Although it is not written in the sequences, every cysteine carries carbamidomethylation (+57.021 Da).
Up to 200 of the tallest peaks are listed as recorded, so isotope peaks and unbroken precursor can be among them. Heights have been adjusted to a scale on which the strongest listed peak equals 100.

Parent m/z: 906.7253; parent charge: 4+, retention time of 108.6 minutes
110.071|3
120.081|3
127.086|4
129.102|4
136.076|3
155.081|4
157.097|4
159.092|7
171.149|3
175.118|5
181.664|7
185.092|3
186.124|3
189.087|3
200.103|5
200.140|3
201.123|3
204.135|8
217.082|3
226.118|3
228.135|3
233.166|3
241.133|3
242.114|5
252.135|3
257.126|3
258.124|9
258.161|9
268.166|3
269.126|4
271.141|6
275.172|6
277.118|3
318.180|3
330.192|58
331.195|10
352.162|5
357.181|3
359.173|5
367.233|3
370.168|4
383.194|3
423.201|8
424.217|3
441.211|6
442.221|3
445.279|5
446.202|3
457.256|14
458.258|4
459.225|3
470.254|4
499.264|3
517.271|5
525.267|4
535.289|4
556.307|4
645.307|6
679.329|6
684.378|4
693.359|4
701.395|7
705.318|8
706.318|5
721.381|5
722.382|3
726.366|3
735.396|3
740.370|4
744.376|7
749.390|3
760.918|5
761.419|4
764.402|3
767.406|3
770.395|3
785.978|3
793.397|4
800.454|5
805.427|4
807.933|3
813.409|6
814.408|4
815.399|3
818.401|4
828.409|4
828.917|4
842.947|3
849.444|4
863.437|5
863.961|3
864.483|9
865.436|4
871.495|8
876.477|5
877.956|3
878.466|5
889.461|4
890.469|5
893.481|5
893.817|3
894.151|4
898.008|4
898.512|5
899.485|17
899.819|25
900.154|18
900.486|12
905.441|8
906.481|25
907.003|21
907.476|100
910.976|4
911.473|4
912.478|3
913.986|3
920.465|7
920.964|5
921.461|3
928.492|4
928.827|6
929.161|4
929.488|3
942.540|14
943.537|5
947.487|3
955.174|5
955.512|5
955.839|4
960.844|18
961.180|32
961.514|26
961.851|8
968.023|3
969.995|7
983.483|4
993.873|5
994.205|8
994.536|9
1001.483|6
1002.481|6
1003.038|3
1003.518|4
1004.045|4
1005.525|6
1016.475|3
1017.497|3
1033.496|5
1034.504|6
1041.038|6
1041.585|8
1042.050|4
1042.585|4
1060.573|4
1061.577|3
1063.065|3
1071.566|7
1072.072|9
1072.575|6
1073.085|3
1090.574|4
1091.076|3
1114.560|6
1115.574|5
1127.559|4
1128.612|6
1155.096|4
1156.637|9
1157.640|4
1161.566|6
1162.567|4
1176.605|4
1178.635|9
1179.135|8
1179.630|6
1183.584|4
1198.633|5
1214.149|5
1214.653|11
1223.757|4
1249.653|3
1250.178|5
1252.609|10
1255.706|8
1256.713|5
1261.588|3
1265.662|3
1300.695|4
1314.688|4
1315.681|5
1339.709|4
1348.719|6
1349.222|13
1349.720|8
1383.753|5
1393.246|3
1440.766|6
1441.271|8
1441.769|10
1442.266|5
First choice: AGASTAWVPSPTAATLHALHYHQVDVAAVQQGLAGK
How sure: 99%
Theoretical neutral mass: 3622.8645 Da | Error: +2.1 ppm | Explained intensity: 40% | Backbone bonds with an ion: 21 of 35 | Species: Mycobacterium tuberculosis | Precursor neutral mass: 3622.872 Da | Order not shown by the fragments: A1-A3, S4-A6, P11-A13, T15-L16, A18-L19, H20-Y21, D25-V26, A28-V29, G32-L33, G35-K36
Explained peaks: 110.071: imm(H) | 129.102: y1-18 | 136.076: imm(Y) | 159.092: imm(W) | 186.124: y2-18 | 200.103: b3 | 204.135: y2 | 269.126: b4-18 | 275.172: y3 | 357.181: internal-SPTA | 359.173: internal-TAW | 370.168: b5-18 | 383.194: internal-PSPT | 441.211: b6-18 | 445.279: y5 | 446.202: internal-STAW | 459.225: b6 | 525.267: internal-PSPTAA | 556.307: y6-17 | 645.307: b7 | 701.395: y7 | 726.366: b8-18 | 744.376: b8 | 760.918: y15(2+) | 761.419: y15(2+) isotope | 871.495: y9 | 899.485: y26(3+) | 899.819: y26(3+) isotope | 900.154: y26(3+) 2nd isotope | 900.486: y26(3+) 3rd isotope | 910.976: y17(2+) | 911.473: y17(2+) isotope | 928.492: y27(3+) | 928.827: y27(3+) isotope | 929.161: y27(3+) 2nd isotope | 929.488: y27(3+) 3rd isotope | 942.540: y10 | 943.537: y10 isotope | 960.844: y28(3+) | 961.180: y28(3+) isotope | 961.514: y28(3+) 2nd isotope | 961.851: y28(3+) 3rd isotope | 993.873: y29(3+) | 994.205: y29(3+) isotope | 994.536: y29(3+) 2nd isotope | 1003.038: y19(2+) | 1063.065: y20-17(2+) | 1071.566: y20(2+) | 1072.072: y20(2+) isotope | 1072.575: y20(2+) 2nd isotope | 1073.085: y20(2+) 3rd isotope | 1156.637: y12 | 1157.640: y12 isotope | 1178.635: y22(2+) | 1179.135: y22(2+) isotope | 1179.630: y22(2+) 2nd isotope | 1214.149: y23(2+) | 1214.653: y23(2+) isotope | 1255.706: y13 | 1256.713: y13 isotope | 1339.709: y26-18(2+) | 1348.719: y26(2+) | 1349.222: y26(2+) isotope | 1349.720: y26(2+) 2nd isotope | 1383.753: y14 | 1440.766: y28(2+) | 1441.271: y28(2+) isotope | 1441.769: y28(2+) 2nd isotope | 1442.266: y28(2+) 3rd isotope

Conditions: Species of origin: Mycobacterium tuberculosis H37Rv. Peptides were generated by digestion with trypsin. The spectra were recorded on Orbitrap Eclipse.